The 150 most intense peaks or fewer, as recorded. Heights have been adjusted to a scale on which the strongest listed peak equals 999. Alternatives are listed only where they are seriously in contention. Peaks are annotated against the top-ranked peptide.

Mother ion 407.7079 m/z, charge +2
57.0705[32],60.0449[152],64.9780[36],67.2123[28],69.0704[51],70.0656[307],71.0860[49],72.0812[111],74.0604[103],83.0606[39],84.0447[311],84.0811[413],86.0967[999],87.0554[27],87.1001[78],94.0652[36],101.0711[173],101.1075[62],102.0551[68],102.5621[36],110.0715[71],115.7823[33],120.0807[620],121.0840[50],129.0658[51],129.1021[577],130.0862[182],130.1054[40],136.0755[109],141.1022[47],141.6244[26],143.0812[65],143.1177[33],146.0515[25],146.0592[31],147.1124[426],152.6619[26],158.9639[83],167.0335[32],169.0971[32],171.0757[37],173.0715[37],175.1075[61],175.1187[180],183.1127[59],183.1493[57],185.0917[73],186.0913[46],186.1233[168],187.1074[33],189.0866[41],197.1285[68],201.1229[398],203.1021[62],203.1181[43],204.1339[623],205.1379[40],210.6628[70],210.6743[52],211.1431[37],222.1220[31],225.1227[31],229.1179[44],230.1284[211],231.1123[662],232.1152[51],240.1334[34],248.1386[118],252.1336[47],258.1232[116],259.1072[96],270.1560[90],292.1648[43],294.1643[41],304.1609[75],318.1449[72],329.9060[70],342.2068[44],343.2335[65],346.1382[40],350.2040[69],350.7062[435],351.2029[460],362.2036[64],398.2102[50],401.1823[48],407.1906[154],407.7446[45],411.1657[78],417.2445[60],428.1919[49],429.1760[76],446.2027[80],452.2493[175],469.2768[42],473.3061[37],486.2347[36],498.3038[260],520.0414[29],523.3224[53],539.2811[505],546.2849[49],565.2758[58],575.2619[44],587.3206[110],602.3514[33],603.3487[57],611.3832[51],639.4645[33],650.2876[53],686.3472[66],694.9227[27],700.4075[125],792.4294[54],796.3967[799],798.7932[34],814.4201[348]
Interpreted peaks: 147.1124 -> y1 +K, 204.1339 -> y2 +G, 351.2029 -> y3 +F, 452.2493 -> y4 +T, 539.2811 -> y5 +S, 686.3472 -> y6 +F, 129.1021 -> y1-H2O, 130.0862 -> y1-NH3, 186.1233 -> y2-H2O, 187.1074 -> y2-NH3, 258.1232 -> b2-H2O, 259.1072 -> b2-NH3, 346.1382 -> b3-NH3, 446.2027 -> b4-H2O, 650.2876 -> b6-H2O, 101.0711 -> a1, 248.1386 -> a2, 60.0449 -> immonium S, 74.0604 -> immonium T, 84.0447 -> immonium Q-NH3, 84.0811 -> immonium K-NH3, 101.1075 -> immonium K, 120.0807 -> immonium F, 121.0840 -> immonium F iso1, 130.1054 -> y1-H2O iso1, 205.1379 -> y2 iso1
Assignment: QFSTFGK
P(correct): 0.99
Modified residues: none
Formula: C38H55N9O11
Error: -1.1 ppm
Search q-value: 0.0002
Source protein: Putative CPISPR-associated protein Cas7 (cas7-1, A0A060HS64)
Location: 160-166
Protein's organism: Nitrososphaera viennensis
Measured neutral mass: 813.401 Da

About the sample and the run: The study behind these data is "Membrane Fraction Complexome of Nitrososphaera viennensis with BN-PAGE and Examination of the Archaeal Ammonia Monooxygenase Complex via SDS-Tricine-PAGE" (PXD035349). Sample from Nitrososphaera viennensis EN76. Experimental condition: strain: EN76; material: membrane fraction; medium: freshwater medium with ammonium chloride and pyruvate; setting: continuous bioreactor culture; extract: n-dodecyl-beta-D-maltoside solubilised membrane proteins, gel bands. Enzyme: trypsin. The experiment used Q Exactive HF as its mass spectrometer. The software merged each recognised isotope cluster into one peak at charge 1.